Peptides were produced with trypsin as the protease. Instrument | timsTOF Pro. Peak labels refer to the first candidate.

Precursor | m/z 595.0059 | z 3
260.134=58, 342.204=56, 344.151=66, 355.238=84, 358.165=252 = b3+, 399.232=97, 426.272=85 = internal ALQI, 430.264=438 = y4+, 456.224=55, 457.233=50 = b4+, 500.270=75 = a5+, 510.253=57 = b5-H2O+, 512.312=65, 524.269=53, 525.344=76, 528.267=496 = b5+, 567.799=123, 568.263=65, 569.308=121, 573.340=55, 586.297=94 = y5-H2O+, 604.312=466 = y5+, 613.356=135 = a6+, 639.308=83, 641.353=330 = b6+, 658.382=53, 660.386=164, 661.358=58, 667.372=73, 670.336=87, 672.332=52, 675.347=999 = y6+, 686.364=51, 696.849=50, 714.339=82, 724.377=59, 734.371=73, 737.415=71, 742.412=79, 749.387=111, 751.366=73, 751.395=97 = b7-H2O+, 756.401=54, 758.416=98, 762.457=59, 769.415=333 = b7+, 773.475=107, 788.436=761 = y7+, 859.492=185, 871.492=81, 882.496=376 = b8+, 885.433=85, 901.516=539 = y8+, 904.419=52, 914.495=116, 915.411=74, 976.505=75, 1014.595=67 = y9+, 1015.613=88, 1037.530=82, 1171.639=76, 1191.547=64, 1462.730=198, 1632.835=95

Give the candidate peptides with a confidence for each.
LEDVALQILLAC[Propionamide]PVSK
Assignment confidence: 0.99
Also possible: -

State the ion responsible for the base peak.
That peak, m/z 675.347, is y6+: the last 6 residues (ACPVSK), charge 1+.

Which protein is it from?
Leucine-rich PPR motif-containing protein, mitochondrial (LRPPRC, P42704), residues 350 to 365.